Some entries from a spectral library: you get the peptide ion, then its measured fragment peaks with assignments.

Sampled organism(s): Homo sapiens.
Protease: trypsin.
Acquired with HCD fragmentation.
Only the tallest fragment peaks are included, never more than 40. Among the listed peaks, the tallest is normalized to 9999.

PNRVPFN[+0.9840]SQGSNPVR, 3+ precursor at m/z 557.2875
175.12:1417 "y_1"
217.13:745
282.67:1472 "b_5++"
342.20:2795
356.20:1905 "b_6++"
360.16:898 "internal-PFN[+0.9840]"
368.21:1358 "b_3"
370.20:1605 "y_7-H2O++"
371.24:2927 "y_3"
379.20:993 "y_7++"
413.72:8685 "b_7++"
422.72:757 "y_8++"
439.28:449 "a_4"
456.74:789
457.23:1790 "b_8++"
462.72:454
467.27:4104 "b_4"
485.29:1645 "y_4"
498.26:824
512.26:1496 "b_9-H2O++"
521.26:2272 "b_9++"
545.61:2003
551.28:2569 "parent-H2O+++"
551.61:6170 "parent-NH3+++"
572.32:1607 "y_5"
593.29:1037 "b_11++"
602.30:3180 "y_11++"
629.34:9999 "y_6"
683.40:747 "a_6"
711.39:3321 "b_6"
729.38:971
740.37:1171 "y_7-NH3"
757.40:3523 "y_7"
786.90:3418 "y_14++"
826.43:2092 "b_7"
827.41:1181 "y_8-NH3"
844.43:6288 "y_8"
913.45:2209 "b_8"
942.44:450 "y_9-NH3"
959.46:2929 "y_9"
Conf.: confident, 99%